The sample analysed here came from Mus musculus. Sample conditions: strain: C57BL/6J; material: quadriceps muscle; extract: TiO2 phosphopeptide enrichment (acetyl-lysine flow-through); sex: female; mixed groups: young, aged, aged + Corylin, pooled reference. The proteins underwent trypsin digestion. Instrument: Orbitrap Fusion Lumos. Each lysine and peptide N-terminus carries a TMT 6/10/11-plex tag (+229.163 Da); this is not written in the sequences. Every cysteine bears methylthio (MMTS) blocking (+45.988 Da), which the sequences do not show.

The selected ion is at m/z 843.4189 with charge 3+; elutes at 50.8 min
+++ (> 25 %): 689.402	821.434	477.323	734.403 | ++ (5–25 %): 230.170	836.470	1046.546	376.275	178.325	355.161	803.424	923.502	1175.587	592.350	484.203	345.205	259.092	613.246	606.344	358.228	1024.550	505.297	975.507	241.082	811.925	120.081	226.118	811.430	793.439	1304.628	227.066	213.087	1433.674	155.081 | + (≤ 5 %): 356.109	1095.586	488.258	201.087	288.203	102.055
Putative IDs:
1) QFTQSPGAEEEATSFPDTK, probability 99%
Mods: only the fixed ones
Theoretical neutral mass: 2527.2484 Da
Precursor error: -5.4 ppm
Cleavages seen: 17 of 18
Protein's organism: Mus musculus
Measured neutral mass: 2527.235 Da
Residues whose order the peaks leave open: P6-G7
Peaks accounted for: y4+ 689.402 | b5+ 821.434 | y2+ 477.323 | b4+ 734.403 | intact tag 230.170 | y5+ 836.470 | b8+ 1046.546 | y1+ 376.275 | int. PGAE 355.161 | b5-H2O+ 803.424 | y6+ 923.502 | b9+ 1175.587 | y3+ 592.350 | int. PGAEE 484.203 | y4++ 345.205 | int. EE 259.092 | int. PGAEEE 613.246 | b3+ 606.344 | b1+ 358.228 | y7+ 1024.550 | b2+ 505.297 | b7+ 975.507 | int. EE-H2O 241.082 | F immonium 120.081 | int. PGA 226.118 | a5+ 793.439 | b10+ 1304.628 | int. PD 213.087 | b11+ 1433.674 | int. PG 155.081 | y8+ 1095.586 | int. AE 201.087 | E immonium 102.055